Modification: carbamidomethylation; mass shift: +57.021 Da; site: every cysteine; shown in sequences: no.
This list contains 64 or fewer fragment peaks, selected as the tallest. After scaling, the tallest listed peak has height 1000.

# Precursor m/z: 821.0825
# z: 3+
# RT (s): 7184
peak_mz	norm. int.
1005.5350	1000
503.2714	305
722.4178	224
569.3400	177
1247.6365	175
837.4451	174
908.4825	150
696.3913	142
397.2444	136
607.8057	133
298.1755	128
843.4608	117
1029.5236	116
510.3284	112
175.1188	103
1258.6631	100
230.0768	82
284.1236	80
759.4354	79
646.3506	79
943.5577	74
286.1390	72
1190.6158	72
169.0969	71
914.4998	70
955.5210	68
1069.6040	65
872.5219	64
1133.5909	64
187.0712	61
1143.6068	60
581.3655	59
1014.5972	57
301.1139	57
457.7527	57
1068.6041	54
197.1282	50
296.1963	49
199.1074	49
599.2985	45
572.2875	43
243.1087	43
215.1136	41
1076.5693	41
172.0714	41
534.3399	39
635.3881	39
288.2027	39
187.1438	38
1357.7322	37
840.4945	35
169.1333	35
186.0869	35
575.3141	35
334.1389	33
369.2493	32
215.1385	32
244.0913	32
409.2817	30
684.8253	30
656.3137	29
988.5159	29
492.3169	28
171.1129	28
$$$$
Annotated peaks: y(1) +R (175.12), y(2) +L (288.20), y(4) +FV (534.34), y(5) +T (635.39), y(6) +S (722.42), y(7) +D (837.45), y(8) +A (908.48), y(9) +P (1005.54), y(9)^2 (503.27), y(10) +A (1076.57), y(11) +G (1133.59), y(12) +G (1190.62), y(13) +G (1247.64), b(2) +TP (199.11), b(3) +V (298.18), b(4) +V (397.24), b(5) +L (510.33), b(6) +A (581.37), b(7) +D (696.39), b(8) +F (843.46), b(9) +A (914.50), b(10) +D (1029.52), y(9)-17 (988.52), b(5)-18 (492.32), a(2) (171.11), a(4) (369.25), internal-AP (169.10), internal-PV-28 (169.13), internal-GGG (172.07), internal-NA (186.09), internal-AD (187.07), internal-PV (197.13), internal-DN (230.08), internal-NAG (243.11), internal-PAD (284.12), internal-PVV (296.20), internal-ADN (301.11), internal-ADF (334.14), internal-PVVL (409.28)
Best candidate: TPVVLADFADNAGGGAPADSTFVLR, 0.99
Modified residues: none
Theoretical neutral mass: 2460.2285 Da
Bonds covered: 21 of 24
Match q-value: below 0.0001
Protein: Microcystinase C (SPO1209, Q5LU49)
Position in protein: 291-315
Organism: Ruegeria pomeroyi
Observed mass: 2460.226 Da
Order taken from the database: T1-P2, N11-A12, F22-V23
Probable second peptide in the scan: TLDQLIDATVPPSIR (2+), giving b(2) (215.14), y(5) (569.34), y(8) (840.49), y(9) (955.52), y(10) (1068.60)

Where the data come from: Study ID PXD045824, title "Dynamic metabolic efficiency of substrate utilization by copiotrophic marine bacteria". The study's record names Alteromonas macleodii and Ruegeria pomeroyi DSS-3. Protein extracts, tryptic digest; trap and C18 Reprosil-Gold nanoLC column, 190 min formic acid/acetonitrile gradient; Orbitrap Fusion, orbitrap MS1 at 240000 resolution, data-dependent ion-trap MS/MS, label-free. Protease for the digest: trypsin. The measurements were made on Orbitrap Fusion.